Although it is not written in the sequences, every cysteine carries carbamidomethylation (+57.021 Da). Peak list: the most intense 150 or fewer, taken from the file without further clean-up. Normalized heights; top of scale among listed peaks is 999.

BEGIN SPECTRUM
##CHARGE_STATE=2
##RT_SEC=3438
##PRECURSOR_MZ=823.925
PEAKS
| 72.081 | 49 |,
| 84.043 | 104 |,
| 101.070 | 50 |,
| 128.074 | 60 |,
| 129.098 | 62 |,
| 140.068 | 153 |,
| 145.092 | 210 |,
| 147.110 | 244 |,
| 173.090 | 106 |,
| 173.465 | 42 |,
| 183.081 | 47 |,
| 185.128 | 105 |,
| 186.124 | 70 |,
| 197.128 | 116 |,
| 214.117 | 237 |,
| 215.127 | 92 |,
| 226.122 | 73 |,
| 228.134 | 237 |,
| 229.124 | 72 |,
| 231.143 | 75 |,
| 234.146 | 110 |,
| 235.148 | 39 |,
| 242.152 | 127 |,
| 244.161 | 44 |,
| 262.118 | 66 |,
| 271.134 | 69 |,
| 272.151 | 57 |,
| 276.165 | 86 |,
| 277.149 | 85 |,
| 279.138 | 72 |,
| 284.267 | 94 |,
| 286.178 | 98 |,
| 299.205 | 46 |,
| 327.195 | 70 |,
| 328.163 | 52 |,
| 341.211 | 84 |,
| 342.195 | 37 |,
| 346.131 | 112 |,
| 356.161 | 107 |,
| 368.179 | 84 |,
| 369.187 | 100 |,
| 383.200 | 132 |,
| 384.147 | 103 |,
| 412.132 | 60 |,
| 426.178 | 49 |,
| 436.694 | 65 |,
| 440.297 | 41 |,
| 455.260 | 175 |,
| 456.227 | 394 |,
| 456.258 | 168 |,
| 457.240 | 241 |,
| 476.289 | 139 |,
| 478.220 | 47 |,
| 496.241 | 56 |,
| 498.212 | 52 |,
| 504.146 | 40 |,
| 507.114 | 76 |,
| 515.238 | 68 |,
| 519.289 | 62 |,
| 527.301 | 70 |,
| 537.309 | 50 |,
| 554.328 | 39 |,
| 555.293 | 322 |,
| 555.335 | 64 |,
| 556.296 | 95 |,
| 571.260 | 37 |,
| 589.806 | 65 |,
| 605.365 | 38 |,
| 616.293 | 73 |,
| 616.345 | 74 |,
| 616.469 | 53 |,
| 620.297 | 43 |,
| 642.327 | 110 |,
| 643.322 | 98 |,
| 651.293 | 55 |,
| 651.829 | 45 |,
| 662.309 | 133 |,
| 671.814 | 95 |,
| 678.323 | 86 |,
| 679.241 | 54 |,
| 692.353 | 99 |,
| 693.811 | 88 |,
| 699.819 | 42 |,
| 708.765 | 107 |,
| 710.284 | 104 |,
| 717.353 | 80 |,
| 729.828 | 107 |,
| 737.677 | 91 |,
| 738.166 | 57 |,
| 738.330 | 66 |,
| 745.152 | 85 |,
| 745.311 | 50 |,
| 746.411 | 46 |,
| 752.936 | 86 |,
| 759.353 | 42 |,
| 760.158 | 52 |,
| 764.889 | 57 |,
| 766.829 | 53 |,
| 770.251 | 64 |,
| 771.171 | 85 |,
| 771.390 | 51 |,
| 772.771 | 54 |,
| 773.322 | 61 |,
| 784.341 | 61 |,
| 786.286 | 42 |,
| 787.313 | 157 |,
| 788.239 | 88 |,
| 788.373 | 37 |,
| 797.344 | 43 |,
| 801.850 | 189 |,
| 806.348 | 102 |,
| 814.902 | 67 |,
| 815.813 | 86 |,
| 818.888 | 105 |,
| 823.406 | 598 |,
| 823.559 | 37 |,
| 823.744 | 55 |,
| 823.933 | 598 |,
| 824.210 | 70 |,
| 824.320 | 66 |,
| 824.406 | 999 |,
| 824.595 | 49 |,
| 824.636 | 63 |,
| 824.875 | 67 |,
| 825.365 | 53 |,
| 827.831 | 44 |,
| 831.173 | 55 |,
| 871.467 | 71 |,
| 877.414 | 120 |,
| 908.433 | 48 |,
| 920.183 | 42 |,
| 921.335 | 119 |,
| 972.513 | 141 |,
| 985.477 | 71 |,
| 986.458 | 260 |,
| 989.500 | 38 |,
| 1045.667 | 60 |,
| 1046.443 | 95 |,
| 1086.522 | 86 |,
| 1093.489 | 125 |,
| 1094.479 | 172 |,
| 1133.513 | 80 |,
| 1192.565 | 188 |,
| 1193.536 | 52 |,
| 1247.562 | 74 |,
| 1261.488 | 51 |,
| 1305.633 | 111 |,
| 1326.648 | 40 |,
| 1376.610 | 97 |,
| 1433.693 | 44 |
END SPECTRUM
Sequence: NVQIVDTTCPWVSK, probability 0.90
Modified residues: only the fixed ones
Calculated mass: 1645.8134 Da
Share of listed intensity explained: 14%
Cleavages seen: 10 of 13
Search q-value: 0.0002
Measured neutral mass: 1645.835 Da
Order not shown by the fragments: N1-V2, D6-T7, W11-V12
Peak identities: {"147.11": "y1", "234.15": "y2", "519.29": "y4", "616.35": "y5", "877.41": "y7", "1093.49": "y9", "1192.57": "y10", "1305.63": "y11", "1433.69": "y12", "717.35": "y12²⁺", "214.12": "b2", "455.26": "b4", "554.33": "b5", "871.47": "b8", "759.35": "y6-NH3", "537.31": "b5-NH3", "186.12": "a2", "814.90": "p-H2O²⁺", "72.08": "immonium V", "84.04": "immonium Q-NH3", "101.07": "immonium Q", "235.15": "y2 13C"}

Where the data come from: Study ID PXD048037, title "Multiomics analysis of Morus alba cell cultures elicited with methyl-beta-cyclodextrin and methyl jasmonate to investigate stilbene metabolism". Material from Morus alba was analysed. The sample: material: suspension culture cells; extract: total protein, phenol extraction, tryptic digest; time: 24 h. Cleavage enzyme: trypsin. Recorded with CID fragmentation (instrument: 6550 iFunnel Q-TOF LC/MS).